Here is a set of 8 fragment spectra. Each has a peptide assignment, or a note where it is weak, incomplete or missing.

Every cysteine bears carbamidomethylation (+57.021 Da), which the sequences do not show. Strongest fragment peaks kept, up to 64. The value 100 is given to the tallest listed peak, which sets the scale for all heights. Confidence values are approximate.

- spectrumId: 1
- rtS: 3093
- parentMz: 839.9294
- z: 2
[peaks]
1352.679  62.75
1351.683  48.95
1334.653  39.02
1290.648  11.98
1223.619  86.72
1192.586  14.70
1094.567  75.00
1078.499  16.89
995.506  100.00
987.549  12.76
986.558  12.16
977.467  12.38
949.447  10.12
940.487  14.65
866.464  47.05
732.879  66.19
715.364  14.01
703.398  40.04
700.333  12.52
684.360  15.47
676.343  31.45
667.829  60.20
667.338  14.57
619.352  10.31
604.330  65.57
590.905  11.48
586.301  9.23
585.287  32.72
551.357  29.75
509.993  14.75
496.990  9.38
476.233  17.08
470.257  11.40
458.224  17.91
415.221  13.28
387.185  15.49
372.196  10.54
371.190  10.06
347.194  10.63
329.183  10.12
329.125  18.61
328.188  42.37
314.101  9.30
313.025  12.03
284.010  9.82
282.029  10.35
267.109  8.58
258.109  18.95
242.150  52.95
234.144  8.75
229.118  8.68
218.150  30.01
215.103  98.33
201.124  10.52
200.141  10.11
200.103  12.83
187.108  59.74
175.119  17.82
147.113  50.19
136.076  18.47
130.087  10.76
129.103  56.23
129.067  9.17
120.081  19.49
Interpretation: DVIQEVEYVKEEAK, 0.99
PTMs: none
Observed mass: 1677.844 Da
Ions assigned: [(129.10, "y1-H2O"), (130.09, "y1-NH3"), (136.08, "imm. Y"), (147.11, "y1"), (187.11, "a2"), (200.14, "y2-H2O"), (201.12, "y2-NH3"), (215.10, "b2"), (218.15, "y2"), (229.12, "internal-EV"), (242.15, "internal-IQ"), (258.11, "internal-QE"), (328.19, "b3"), (329.18, "y3-H2O"), (347.19, "y3"), (387.19, "internal-KEE"), (458.22, "y4-H2O"), (476.23, "y4"), (585.29, "b5"), (604.33, "y5"), (667.34, "b6-NH3"), (667.83, "y11-NH3++"), (676.34, "y11++"), (684.36, "b6"), (703.40, "y6"), (732.88, "y12++"), (866.46, "y7"), (995.51, "y8"), (1094.57, "y9"), (1223.62, "y10"), (1334.65, "y11-NH3"), (1351.68, "y11"), (1352.68, "y11 isotope")]

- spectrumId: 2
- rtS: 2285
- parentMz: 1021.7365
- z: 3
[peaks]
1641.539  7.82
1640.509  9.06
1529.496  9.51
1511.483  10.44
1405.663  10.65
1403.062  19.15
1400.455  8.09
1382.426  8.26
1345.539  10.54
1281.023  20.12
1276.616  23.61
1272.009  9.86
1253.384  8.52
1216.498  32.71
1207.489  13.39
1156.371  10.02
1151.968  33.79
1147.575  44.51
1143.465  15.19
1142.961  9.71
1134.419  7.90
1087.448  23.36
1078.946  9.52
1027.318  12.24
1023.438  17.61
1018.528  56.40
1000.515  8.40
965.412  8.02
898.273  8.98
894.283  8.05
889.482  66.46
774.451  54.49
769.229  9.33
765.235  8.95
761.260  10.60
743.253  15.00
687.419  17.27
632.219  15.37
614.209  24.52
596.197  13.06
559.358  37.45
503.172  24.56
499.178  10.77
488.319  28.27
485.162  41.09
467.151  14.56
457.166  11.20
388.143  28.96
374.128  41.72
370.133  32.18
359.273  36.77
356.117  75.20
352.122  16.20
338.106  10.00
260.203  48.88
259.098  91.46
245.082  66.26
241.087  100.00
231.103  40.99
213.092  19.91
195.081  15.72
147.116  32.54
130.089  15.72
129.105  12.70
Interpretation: EEDEEEEEEEKDEEEEEEQN[Deamidated]LSLGH, 0.50; EEDEEEEEEEKDEEEEEEQ[Deamidated]NLSLGH, 0.35
Localization is not certain.
Observed mass: 3062.188 Da
Ions assigned for the leading candidate: [(231.10, "a2"), (241.09, "b2-H2O"), (259.10, "b2"), (356.12, "b3-H2O"), (374.13, "b3"), (485.16, "b4-H2O"), (503.17, "b4"), (614.21, "b5-H2O"), (632.22, "b5"), (743.25, "b6-H2O"), (761.26, "b6"), (1078.95, "y18-NH3++"), (1087.45, "y18++"), (1142.96, "y19-H2O++"), (1143.47, "y19-NH3++"), (1151.97, "y19++"), (1207.49, "y20-H2O++"), (1216.50, "y20++"), (1272.01, "y21-H2O++"), (1281.02, "y21++"), (1345.54, "y22++"), (1403.06, "y23++")]

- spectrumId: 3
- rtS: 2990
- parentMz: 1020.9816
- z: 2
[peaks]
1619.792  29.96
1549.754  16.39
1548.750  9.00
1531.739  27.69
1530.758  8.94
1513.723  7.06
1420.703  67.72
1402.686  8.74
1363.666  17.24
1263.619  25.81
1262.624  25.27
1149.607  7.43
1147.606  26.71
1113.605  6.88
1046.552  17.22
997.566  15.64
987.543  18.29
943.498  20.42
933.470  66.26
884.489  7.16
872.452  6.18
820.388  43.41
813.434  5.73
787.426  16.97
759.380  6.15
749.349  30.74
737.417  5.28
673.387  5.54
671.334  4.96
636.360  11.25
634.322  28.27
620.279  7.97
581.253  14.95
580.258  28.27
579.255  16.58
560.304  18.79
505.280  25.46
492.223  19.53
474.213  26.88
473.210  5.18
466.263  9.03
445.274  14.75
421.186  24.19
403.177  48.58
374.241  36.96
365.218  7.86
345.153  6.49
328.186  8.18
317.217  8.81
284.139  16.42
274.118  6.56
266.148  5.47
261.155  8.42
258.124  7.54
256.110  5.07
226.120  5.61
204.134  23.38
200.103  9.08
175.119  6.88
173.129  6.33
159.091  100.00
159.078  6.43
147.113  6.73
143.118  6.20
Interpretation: FSWAQGTDTILADEMGLGK isolated at M+1, 0.90
PTMs: none
Observed mass: 2039.949 Da (M+1 peak)
Ions assigned: [(147.11, "y1"), (159.09, "imm. W"), (200.10, "internal-AQ"), (204.13, "y2"), (256.11, "internal-SW-H2O"), (258.12, "internal-WA"), (274.12, "internal-SW"), (317.22, "y3"), (345.15, "internal-SWA"), (374.24, "y4"), (403.18, "b3-H2O"), (421.19, "b3"), (474.21, "b4-H2O"), (492.22, "b4"), (505.28, "y5"), (620.28, "b5"), (634.32, "y6"), (749.35, "y7"), (820.39, "y8"), (933.47, "y9"), (1046.55, "y10"), (1147.61, "y11"), (1262.62, "y12"), (1263.62, "y12 isotope"), (1363.67, "y13"), (1402.69, "y14-H2O"), (1420.70, "y14"), (1530.76, "y15-H2O"), (1531.74, "y15-NH3"), (1548.75, "y15"), (1549.75, "y15 isotope"), (1619.79, "y16")]

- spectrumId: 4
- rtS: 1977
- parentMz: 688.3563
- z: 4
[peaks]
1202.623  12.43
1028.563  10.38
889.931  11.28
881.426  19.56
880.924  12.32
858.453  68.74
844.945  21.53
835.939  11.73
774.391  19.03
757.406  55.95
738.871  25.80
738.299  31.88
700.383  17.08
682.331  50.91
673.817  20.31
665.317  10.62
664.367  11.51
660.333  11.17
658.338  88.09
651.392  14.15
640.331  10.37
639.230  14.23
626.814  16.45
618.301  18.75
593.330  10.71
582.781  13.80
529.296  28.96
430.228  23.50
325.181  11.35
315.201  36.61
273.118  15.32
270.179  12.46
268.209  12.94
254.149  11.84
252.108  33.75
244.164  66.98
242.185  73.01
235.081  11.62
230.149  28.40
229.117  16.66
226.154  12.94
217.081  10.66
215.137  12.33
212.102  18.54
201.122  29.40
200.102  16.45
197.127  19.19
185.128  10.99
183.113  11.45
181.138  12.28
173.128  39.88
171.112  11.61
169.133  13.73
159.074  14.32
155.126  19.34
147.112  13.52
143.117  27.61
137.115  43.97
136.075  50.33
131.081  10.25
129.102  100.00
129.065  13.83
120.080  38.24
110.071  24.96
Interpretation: NHEEEVKGLQAQIASSGLTVEVDAPK isolated at M+1, 0.90
PTMs: none
Observed mass: 2749.396 Da (M+1 peak)
Ions assigned: [(110.07, "imm. H"), (129.10, "y1-H2O"), (131.08, "internal-AS-CO"), (143.12, "internal-GL-CO"), (147.11, "y1"), (159.07, "internal-AS"), (171.11, "internal-GL"), (173.13, "internal-TV-CO"), (183.11, "internal-TV-H2O"), (185.13, "internal-IA"), (197.13, "internal-LT-H2O"), (200.10, "internal-QA"), (201.12, "internal-TV"), (215.14, "internal-LT"), (226.15, "y2-H2O"), (229.12, "internal-EV"), (235.08, "b2-NH3"), (244.16, "y2"), (252.11, "b2"), (315.20, "y3"), (430.23, "y4"), (529.30, "y5"), (582.78, "b10++"), (618.30, "b11++"), (639.23, "b5"), (640.33, "y6-H2O"), (658.34, "y6"), (673.82, "b12-NH3++"), (682.33, "b12++"), (738.30, "b6"), (738.87, "b13++"), (757.41, "y7"), (774.39, "b14++"), (858.45, "y8"), (880.92, "b17-H2O++"), (881.43, "b17-NH3++"), (889.93, "b17++"), (1028.56, "y10"), (1202.62, "y12")]

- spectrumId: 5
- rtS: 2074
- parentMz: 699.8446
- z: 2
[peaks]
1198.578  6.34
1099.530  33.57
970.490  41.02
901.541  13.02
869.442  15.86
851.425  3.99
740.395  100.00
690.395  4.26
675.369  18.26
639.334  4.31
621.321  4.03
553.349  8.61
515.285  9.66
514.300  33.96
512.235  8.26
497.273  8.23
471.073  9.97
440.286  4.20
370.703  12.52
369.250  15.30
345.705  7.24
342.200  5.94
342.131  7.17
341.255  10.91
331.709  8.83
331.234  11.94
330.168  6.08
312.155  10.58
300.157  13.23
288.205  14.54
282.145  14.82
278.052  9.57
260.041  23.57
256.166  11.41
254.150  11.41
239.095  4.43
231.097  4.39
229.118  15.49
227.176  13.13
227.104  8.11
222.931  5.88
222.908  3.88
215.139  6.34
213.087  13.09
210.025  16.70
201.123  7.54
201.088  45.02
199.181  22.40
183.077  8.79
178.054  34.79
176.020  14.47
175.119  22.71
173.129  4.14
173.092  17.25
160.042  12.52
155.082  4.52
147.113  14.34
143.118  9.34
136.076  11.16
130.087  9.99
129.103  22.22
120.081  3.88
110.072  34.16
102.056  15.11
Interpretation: Q[Deamidated]AVETEPEPELR, 0.99
PTMs: deamidation on Q1
Observed mass: 1397.675 Da
Ions assigned: [(102.06, "a1"), (173.09, "a2"), (175.12, "y1"), (183.08, "b2-H2O"), (201.09, "b2"), (201.12, "internal-VE-CO"), (213.09, "internal-ET-H2O"), (227.10, "internal-EP"), (229.12, "internal-VE"), (231.10, "internal-ET"), (282.15, "b3-H2O"), (288.21, "y2"), (300.16, "b3"), (312.16, "internal-VET-H2O"), (330.17, "internal-VET"), (370.70, "y6++"), (497.27, "y4-NH3"), (512.24, "b5-H2O"), (514.30, "y4"), (740.40, "y6"), (851.43, "y7-H2O"), (869.44, "y7"), (970.49, "y8"), (1099.53, "y9")]

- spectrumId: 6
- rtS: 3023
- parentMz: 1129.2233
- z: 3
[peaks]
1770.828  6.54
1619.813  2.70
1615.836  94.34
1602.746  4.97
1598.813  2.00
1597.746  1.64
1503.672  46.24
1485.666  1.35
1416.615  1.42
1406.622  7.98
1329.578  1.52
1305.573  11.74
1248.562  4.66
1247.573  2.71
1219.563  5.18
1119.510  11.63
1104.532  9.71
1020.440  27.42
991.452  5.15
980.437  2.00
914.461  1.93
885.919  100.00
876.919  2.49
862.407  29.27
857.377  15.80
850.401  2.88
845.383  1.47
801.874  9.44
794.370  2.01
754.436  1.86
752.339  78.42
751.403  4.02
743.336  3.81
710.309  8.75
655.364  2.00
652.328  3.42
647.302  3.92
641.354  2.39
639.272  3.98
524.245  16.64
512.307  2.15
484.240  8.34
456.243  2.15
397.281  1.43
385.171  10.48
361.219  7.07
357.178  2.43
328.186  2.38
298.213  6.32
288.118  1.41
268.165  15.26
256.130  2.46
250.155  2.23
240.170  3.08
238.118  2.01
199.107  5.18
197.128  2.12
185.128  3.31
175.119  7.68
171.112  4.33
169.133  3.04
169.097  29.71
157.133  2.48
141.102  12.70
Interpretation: NVYYN[Deamidated]EATGNKYVPRAILVDLEPGTMDSVR, 0.25; NVYYNEATGN[Deamidated]KYVPRAILVDLEPGTMDSVR, 0.20; N[Deamidated]VYYNEATGNKYVPRAILVDLEPGTMDSVR, 0.15; anything else, 0.40
Localization is not certain.
Observed mass: 3384.648 Da
Ions assigned for the leading candidate: [(175.12, "y1"), (238.12, "internal-PGT-H2O"), (256.13, "internal-PGT"), (298.21, "internal-AIL"), (328.19, "internal-LVD"), (361.22, "y3"), (385.17, "internal-EPGT"), (397.28, "internal-AILV"), (845.38, "y8-NH3"), (862.41, "y8"), (876.92, "b15-H2O++"), (885.92, "b15++"), (991.45, "y9"), (1104.53, "y10"), (1219.56, "y11"), (1598.81, "y15-NH3"), (1615.84, "y15"), (1770.83, "b15")]

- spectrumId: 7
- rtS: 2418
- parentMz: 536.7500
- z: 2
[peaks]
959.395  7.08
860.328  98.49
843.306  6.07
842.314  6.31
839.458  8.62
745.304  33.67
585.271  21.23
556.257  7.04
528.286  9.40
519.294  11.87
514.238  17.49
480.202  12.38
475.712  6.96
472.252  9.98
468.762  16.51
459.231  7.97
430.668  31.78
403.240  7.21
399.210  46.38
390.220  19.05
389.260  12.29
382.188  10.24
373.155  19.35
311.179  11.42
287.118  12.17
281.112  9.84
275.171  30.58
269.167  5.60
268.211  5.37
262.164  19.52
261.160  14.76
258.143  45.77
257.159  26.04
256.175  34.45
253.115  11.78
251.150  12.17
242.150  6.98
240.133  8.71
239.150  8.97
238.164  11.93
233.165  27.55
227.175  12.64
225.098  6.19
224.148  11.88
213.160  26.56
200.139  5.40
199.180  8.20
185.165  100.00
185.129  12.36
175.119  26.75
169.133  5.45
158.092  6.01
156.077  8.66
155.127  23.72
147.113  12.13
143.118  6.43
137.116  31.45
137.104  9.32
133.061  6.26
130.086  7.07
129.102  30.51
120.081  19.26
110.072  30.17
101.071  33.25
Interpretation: LVDCADHSR, 0.90
PTMs: only the fixed ones
Observed mass: 1071.485 Da
Ions assigned: [(110.07, "imm. H"), (158.09, "y1-NH3"), (175.12, "y1"), (185.17, "a2"), (213.16, "b2"), (225.10, "internal-HS"), (373.16, "y6++"), (399.21, "y3"), (430.67, "y7++"), (480.20, "y8++"), (514.24, "y4"), (585.27, "y5"), (745.30, "y6"), (842.31, "y7-H2O"), (843.31, "y7-NH3"), (860.33, "y7"), (959.40, "y8")]

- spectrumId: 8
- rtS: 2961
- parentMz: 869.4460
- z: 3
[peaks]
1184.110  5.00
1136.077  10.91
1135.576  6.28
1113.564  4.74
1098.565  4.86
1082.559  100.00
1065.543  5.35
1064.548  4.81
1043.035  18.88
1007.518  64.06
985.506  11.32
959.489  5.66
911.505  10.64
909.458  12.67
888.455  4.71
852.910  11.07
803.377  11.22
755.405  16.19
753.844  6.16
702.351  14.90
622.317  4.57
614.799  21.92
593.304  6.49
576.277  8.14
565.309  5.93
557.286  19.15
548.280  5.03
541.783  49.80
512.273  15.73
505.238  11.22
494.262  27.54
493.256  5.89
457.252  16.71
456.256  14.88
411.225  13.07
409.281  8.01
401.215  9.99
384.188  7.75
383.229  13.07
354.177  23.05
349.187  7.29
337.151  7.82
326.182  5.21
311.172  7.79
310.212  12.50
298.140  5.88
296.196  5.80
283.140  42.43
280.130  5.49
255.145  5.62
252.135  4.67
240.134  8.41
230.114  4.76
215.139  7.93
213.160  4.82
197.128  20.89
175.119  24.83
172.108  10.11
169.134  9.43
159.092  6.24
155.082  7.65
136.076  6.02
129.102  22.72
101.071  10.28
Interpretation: [Gln->pyro-Glu]-QKPGQAPVLVVYDDSDRPSGIPER, 0.99
PTMs: cyclisation to pyroglutamate on the N-terminus
Observed mass: 2605.316 Da
Ions assigned: [(101.07, "imm. Q"), (136.08, "imm. Y"), (175.12, "y1"), (240.13, "b2"), (283.14, "internal-PGQ"), (310.21, "internal-PVL"), (354.18, "internal-PGQA"), (384.19, "y3-NH3"), (401.22, "y3"), (409.28, "internal-PVLV"), (456.26, "y8++"), (505.24, "b5-NH3"), (548.28, "y10-H2O++"), (557.29, "y10++"), (565.31, "a6"), (576.28, "b6-NH3"), (593.30, "b6"), (614.80, "y11++"), (753.84, "y13++"), (755.41, "y7"), (803.38, "y14++"), (852.91, "y15++"), (909.46, "y16++"), (911.51, "y8"), (1007.52, "y18++"), (1043.04, "y19++"), (1113.56, "y10"), (1135.58, "y21++"), (1136.08, "y21++ isotope"), (1184.11, "y22++")]

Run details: Material from Homo sapiens was analysed. MS/MS fragmentation: HCD.